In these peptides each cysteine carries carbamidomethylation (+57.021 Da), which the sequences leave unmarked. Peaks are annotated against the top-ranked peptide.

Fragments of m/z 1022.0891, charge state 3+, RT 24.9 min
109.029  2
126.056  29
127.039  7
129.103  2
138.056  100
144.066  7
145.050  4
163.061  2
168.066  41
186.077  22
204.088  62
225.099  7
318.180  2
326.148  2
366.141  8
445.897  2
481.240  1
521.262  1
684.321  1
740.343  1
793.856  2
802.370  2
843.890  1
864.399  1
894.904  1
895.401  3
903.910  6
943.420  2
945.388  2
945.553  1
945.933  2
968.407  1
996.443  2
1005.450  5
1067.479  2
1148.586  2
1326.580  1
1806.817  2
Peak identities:
- 129.103: y1-H2O
- 138.056: HexNAc fragment
- 144.066: HexNAc fragment
- 168.066: HexNAc-2H2O
- 186.077: HexNAc-H2O
- 204.088: HexNAc
- 225.099: b2
- 318.180: y3
- 326.148: b3
- 366.141: HexHexNAc
- 481.240: y4
- 740.343: y6
- 802.370: Y0 2+
- 864.399: b8
- 903.910: Y1 2+
- 1005.450: Y2 2+
- 1806.817: Y1
Candidates: {"SHTN(+1460.53)TSHVMQYGNK": "90%"}
Modified residues: an N-glycan of composition HexNAc4Hex4 on N4
Elemental formula: C122H194N26O63S
Explained intensity: 80%
Cleavages seen: 5 of 13
Protein's organism: Mus musculus

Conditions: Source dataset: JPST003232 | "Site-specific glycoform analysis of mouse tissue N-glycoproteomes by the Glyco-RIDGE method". Sample: Mus musculus. Conditions of this sample: material: liver. The digest was prepared with trypsin. Measured on LTQ Orbitrap Velos.